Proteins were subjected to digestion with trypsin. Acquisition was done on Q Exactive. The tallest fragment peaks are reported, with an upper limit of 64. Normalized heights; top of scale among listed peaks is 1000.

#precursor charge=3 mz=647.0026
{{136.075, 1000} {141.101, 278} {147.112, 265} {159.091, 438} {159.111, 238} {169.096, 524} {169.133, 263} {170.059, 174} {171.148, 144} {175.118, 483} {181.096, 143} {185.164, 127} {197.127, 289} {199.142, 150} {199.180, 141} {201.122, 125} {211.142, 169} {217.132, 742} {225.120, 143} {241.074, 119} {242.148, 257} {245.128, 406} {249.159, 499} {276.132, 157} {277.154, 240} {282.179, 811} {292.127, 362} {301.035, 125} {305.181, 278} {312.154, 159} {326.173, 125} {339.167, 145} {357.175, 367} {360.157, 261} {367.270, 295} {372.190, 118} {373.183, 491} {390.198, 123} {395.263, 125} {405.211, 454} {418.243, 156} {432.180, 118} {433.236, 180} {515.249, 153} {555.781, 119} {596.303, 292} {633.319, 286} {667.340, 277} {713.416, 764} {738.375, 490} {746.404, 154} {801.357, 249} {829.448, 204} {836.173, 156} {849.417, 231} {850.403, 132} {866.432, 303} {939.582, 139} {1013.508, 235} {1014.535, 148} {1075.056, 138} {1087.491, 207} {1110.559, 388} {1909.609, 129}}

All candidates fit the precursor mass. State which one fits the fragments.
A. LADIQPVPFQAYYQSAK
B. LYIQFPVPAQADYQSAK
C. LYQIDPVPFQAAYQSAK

Choose C, LYQIDPVPFQAAYQSAK. Match counts for b and y ions: 4 for A, 5 for B and 14 for C.

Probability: 99%
Marked peaks: [(147.112, "y1"), (305.181, "y3"), (433.236, "y4"), (596.303, "y5"), (667.340, "y6"), (738.375, "y7"), (866.432, "y8"), (1013.508, "y9"), (1110.559, "y10"), (555.781, "y10^2"), (277.154, "b2"), (405.211, "b3"), (633.319, "b5"), (829.448, "b7"), (201.122, "y2-NH3"), (249.159, "a2"), (312.154, "internal-DPV"), (326.173, "internal-IDP"), (357.175, "internal-QID"), (373.183, "internal-PFQ"), (136.075, "immonium Y")]